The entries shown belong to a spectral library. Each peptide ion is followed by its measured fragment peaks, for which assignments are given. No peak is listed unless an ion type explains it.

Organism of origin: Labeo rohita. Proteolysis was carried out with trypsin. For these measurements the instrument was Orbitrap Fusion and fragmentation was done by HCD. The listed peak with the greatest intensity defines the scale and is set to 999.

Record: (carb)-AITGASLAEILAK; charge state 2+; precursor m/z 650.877
115.049 : 113 b1, 147.111 : 120 y1
157.132 : 150 int LA-28, 159.075 : 147 int TG
185.126 : 94 int LA, 187.143 : 105 int IT-28
200.138 : 233 a2, 215.137 : 120 int IT
218.148 : 260 y2, 228.132 : 792 b2
230.112 : 84 int TGA, 311.169 : 188 b3-18
314.169 : 83 int LAE, 329.180 : 299 b3
331.232 : 239 y3, 368.190 : 558 b4-18
386.201 : 202 b4, 401.201 : 71 int SLAE
427.252 : 77 int LAEI, 444.315 : 185 y4
457.238 : 137 b5, 526.260 : 113 b6-18
573.357 : 158 y5, 585.332 : 69 y12-17^2
639.345 : 74 b7-18, 644.394 : 440 y6
757.476 : 274 y7, 844.508 : 633 y8
915.544 : 309 y9, 972.566 : 999 y10
1073.613 : 964 y11
Confidence: probable

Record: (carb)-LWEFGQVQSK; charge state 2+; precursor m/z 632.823
101.070 : 49 Imm-Q, 102.053 : 52 Imm-E
120.079 : 999 Imm-F, 129.101 : 321 a1
157.096 : 124 b1, 159.090 : 774 Imm-W
234.144 : 165 y2, 316.127 : 184 int WE
343.174 : 178 b2, 344.186 : 107 y3-18
345.173 : 97 y3-17, 472.217 : 110 b3
646.347 : 403 y6, 793.415 : 648 y7
922.454 : 442 y8, 1108.536 : 151 y9
Confidence: probable

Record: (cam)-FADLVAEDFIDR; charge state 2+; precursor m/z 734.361
120.079 : 111 Imm-F, 175.117 : 271 y1
177.101 : 999 a1, 201.121 : 133 int DL-28
229.116 : 76 int DL, 248.137 : 711 a2
276.132 : 261 b2, 391.158 : 916 b3
476.247 : 70 a4, 504.241 : 240 b4
550.293 : 195 y4, 603.306 : 49 b5
665.319 : 110 y5, 794.359 : 184 y6
865.397 : 919 y7, 964.464 : 540 y8
1077.546 : 250 y9, 1192.571 : 713 y10
1263.609 : 188 y11
Confidence: probable